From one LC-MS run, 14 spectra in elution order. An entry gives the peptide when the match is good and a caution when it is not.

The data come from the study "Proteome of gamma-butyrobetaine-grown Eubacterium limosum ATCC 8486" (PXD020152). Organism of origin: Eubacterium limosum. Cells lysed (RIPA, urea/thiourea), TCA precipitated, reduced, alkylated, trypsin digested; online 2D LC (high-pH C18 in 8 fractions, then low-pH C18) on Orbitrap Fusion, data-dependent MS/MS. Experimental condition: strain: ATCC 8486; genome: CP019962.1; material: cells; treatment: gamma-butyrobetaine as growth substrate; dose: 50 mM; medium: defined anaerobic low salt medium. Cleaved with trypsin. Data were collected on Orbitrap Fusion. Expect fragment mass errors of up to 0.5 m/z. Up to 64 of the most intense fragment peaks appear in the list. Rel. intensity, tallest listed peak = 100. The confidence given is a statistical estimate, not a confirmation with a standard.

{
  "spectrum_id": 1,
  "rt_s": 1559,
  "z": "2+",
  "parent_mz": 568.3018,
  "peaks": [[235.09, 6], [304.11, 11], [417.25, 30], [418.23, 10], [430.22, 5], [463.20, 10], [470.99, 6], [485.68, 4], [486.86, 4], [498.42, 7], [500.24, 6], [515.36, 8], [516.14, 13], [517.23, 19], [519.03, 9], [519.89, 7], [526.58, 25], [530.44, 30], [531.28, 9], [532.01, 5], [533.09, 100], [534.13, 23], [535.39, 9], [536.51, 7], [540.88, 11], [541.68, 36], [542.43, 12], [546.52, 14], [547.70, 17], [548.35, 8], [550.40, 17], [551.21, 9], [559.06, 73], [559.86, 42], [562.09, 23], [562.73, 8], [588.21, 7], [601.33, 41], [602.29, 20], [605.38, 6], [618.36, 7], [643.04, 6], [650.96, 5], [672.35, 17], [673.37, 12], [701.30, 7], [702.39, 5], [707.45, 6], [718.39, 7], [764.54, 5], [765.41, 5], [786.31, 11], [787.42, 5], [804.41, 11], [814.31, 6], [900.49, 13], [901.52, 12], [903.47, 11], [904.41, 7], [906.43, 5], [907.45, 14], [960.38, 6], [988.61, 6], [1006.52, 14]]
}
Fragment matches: -
Peptide matches: no confident match

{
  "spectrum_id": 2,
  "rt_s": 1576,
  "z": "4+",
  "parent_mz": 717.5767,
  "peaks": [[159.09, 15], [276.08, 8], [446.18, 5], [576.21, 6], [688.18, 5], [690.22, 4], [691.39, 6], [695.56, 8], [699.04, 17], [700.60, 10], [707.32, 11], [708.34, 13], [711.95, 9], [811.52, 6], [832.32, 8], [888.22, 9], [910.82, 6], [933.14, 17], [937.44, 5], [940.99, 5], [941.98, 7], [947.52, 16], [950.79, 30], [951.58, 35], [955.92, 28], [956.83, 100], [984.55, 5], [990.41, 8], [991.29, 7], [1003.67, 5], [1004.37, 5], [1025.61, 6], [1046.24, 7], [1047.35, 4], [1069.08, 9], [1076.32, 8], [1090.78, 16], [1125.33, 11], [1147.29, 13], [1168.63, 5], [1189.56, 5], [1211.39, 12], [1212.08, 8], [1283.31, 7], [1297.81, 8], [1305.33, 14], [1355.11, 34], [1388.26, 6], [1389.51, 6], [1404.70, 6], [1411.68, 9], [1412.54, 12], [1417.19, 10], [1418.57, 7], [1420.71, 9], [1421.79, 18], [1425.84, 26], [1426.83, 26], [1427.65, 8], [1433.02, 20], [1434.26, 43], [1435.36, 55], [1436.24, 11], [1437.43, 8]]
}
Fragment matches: -
Peptide matches: not identified

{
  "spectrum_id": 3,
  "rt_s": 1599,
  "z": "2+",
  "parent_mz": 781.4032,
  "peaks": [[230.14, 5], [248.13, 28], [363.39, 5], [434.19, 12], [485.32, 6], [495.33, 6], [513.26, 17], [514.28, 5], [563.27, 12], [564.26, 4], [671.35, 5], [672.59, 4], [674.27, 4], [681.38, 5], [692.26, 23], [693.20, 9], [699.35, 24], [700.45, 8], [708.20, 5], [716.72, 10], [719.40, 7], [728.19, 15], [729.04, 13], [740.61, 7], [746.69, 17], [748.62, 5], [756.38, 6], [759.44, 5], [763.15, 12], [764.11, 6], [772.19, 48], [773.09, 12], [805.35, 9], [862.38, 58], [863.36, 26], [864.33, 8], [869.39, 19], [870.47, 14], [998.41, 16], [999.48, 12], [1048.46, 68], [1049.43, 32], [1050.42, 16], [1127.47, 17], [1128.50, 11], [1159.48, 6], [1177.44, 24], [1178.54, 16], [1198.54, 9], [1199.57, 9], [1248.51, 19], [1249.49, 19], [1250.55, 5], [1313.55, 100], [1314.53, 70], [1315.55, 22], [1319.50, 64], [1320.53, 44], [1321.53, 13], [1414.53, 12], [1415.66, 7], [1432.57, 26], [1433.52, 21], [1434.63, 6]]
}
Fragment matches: -
Peptide matches: not identified

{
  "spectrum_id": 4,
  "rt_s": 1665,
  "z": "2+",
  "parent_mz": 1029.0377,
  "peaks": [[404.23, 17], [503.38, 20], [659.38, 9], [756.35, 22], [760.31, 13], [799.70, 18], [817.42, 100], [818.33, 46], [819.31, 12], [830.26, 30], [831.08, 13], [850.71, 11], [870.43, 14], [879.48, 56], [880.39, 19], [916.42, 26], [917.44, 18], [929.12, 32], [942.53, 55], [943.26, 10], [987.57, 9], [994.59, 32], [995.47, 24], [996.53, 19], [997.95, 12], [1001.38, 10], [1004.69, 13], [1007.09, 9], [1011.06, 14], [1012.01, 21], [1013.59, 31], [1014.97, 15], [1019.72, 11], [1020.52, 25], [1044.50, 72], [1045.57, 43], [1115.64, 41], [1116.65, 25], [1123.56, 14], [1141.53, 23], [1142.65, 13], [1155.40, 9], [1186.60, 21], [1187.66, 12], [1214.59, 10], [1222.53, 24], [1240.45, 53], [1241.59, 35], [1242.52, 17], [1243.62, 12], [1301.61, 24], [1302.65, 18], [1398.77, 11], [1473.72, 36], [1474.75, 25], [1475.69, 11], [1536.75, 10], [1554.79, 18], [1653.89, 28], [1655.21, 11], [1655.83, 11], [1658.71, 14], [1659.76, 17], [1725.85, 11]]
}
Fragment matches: -
Peptide matches: unknown

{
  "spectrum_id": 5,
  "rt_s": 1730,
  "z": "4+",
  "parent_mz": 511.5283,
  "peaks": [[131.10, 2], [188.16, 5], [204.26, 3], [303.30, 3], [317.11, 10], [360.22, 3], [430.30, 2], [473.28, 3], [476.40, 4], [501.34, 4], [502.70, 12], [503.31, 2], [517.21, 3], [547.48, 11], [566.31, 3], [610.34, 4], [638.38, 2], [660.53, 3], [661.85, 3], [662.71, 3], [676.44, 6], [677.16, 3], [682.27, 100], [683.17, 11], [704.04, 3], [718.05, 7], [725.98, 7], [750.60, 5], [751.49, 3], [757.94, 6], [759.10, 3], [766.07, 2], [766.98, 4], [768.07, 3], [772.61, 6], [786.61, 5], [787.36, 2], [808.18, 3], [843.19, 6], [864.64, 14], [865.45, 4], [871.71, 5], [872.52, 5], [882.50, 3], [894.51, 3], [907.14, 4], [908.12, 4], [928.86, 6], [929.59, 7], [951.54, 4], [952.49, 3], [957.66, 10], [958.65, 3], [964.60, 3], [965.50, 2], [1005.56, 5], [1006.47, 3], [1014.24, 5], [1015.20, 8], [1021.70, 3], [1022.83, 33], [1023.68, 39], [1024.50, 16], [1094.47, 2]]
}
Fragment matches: -
Peptide matches: no peptide assigned

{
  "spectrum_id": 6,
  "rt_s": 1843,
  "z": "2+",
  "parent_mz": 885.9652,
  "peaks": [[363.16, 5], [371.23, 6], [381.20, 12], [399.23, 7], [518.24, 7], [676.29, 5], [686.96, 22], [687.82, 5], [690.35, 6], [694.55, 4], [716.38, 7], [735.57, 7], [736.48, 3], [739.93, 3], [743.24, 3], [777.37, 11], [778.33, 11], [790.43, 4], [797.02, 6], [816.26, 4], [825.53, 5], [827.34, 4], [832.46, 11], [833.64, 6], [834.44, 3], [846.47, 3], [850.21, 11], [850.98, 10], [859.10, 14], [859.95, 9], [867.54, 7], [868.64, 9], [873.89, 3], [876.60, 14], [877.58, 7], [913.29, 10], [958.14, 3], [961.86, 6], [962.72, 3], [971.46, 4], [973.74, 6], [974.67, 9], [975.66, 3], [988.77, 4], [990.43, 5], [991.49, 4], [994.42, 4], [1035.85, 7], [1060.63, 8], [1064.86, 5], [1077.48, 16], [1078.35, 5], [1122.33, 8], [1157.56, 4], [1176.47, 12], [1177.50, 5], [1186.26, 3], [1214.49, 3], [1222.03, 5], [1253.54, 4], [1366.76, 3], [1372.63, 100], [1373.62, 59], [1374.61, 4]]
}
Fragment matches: -
Peptide matches: unassigned

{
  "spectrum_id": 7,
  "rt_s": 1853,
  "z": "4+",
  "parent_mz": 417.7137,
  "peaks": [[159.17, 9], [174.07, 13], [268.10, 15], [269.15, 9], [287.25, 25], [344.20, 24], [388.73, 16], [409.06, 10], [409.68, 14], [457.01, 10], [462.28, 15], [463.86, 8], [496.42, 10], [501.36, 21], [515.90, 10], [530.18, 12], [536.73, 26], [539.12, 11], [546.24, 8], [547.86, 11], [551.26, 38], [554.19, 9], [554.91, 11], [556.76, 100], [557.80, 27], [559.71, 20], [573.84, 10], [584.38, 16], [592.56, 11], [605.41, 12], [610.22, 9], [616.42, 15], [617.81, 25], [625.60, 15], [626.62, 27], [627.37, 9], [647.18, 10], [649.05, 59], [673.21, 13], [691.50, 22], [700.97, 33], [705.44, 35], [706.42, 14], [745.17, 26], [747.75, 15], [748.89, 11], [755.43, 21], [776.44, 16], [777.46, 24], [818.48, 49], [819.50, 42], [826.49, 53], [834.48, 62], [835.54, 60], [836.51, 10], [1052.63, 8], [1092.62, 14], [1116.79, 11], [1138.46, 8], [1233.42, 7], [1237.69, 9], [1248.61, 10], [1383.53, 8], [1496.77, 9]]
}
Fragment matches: -
Peptide matches: unassigned

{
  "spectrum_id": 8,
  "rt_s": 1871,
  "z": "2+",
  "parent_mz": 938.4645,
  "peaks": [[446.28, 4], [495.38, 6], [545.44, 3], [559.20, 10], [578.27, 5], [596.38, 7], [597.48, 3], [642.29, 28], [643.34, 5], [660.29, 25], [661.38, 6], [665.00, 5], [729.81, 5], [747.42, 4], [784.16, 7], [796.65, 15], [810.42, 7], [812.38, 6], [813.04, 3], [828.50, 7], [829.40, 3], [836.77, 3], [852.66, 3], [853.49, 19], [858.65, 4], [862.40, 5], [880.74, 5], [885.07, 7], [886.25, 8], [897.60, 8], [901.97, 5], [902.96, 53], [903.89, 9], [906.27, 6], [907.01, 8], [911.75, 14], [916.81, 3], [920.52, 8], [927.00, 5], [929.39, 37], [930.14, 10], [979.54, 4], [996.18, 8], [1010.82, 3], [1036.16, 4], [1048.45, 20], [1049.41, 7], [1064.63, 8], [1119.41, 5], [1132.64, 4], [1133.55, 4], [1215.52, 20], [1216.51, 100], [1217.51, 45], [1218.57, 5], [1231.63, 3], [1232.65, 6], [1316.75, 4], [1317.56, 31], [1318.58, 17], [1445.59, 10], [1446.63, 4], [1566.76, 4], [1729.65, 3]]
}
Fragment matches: -
Peptide matches: unidentified

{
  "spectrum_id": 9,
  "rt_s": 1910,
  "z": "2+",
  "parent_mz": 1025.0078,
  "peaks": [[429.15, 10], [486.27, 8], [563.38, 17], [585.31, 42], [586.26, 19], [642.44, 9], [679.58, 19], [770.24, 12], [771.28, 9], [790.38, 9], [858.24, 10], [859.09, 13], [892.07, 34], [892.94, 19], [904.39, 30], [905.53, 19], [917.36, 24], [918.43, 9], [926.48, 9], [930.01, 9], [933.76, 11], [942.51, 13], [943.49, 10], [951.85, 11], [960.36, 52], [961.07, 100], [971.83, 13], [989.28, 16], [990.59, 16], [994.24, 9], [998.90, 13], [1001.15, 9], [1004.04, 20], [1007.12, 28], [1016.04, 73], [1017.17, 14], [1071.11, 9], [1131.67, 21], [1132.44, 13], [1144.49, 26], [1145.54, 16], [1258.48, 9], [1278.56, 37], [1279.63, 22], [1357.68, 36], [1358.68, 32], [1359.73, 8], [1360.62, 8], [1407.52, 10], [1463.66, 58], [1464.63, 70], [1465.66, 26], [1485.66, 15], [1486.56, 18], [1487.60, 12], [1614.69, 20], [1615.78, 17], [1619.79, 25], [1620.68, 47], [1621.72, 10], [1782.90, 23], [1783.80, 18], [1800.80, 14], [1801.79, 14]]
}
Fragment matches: -
Peptide matches: not identified

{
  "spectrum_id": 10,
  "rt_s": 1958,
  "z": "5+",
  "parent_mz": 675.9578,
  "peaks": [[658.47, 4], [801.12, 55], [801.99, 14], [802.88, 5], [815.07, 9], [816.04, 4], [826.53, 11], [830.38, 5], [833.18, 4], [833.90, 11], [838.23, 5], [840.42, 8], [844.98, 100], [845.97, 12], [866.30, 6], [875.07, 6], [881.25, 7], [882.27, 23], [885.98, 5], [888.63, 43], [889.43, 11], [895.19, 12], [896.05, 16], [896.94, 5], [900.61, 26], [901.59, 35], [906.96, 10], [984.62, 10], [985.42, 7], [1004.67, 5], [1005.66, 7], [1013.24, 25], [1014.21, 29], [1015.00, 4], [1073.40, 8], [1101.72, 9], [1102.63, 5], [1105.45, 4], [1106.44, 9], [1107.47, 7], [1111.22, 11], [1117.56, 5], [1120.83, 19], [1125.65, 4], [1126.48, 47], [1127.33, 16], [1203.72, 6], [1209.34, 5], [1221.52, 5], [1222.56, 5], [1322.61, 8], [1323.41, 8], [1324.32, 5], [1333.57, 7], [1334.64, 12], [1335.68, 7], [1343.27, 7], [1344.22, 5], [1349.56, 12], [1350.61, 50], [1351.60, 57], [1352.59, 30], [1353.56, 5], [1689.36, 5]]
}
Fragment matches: -
Peptide matches: none found

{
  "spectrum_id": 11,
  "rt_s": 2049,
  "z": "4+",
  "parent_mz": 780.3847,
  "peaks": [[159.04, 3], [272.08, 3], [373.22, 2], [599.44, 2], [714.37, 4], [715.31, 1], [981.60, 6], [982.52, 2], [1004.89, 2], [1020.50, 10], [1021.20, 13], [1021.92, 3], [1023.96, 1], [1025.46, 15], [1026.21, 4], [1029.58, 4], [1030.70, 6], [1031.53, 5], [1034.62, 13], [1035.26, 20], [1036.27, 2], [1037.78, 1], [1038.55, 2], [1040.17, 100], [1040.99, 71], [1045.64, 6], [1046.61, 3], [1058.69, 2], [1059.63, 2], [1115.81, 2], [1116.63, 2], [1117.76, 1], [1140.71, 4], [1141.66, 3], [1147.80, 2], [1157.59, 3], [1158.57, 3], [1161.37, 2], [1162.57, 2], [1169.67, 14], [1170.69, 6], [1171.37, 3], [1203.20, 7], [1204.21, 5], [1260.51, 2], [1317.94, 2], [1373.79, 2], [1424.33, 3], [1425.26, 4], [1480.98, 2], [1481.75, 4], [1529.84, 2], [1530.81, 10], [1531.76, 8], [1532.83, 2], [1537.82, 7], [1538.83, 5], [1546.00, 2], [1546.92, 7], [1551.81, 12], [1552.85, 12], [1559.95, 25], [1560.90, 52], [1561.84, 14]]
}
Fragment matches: -
Peptide matches: not identified

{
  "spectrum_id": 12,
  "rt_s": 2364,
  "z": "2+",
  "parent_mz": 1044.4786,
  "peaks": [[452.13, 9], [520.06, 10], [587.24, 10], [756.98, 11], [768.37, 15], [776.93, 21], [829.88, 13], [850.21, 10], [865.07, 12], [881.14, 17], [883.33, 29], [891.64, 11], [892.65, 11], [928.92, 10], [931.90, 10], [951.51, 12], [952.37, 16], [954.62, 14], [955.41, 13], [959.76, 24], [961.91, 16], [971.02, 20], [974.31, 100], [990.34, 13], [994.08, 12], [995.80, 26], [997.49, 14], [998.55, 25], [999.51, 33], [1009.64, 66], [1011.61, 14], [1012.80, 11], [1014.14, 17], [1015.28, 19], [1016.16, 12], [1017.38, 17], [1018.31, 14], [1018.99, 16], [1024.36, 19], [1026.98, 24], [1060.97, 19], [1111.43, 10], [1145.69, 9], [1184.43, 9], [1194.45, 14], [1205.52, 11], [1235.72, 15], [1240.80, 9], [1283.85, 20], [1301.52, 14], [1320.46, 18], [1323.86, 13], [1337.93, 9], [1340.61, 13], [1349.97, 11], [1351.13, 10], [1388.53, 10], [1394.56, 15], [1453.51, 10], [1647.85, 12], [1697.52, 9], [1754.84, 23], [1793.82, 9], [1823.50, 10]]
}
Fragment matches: -
Peptide matches: unknown

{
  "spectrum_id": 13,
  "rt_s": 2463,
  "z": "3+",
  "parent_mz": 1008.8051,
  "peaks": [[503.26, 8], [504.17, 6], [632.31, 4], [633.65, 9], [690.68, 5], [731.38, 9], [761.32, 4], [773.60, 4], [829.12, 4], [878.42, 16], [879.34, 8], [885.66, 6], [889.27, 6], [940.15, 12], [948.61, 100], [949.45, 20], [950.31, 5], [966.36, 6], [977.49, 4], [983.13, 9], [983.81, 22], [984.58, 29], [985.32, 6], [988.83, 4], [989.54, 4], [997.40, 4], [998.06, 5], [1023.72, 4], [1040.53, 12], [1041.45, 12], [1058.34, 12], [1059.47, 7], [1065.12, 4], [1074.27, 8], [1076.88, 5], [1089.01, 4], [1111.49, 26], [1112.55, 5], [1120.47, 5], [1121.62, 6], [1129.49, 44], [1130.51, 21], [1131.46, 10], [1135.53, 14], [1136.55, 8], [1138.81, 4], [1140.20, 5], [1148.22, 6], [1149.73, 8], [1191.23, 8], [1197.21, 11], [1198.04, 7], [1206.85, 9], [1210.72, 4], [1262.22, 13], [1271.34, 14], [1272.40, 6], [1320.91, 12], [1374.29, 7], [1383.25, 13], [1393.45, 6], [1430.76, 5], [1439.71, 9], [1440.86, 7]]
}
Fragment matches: -
Peptide matches: no peptide assigned

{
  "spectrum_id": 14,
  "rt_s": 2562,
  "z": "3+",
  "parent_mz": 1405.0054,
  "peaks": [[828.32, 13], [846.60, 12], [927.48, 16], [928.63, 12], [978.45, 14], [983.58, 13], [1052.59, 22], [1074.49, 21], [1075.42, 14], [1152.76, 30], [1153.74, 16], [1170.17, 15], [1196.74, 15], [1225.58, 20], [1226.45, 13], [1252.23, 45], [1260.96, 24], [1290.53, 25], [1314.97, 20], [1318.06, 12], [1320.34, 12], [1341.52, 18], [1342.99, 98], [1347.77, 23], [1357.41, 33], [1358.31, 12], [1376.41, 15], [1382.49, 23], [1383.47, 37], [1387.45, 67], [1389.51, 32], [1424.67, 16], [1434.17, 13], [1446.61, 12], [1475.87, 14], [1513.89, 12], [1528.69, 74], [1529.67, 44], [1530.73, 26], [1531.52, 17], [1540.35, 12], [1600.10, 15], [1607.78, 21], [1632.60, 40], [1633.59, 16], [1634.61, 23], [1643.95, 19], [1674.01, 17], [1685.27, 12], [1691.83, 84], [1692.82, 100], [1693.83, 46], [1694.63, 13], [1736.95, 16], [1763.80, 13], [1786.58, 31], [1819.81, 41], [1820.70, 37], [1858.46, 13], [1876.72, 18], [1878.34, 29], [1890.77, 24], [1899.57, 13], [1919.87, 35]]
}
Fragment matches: -
Peptide matches: unassigned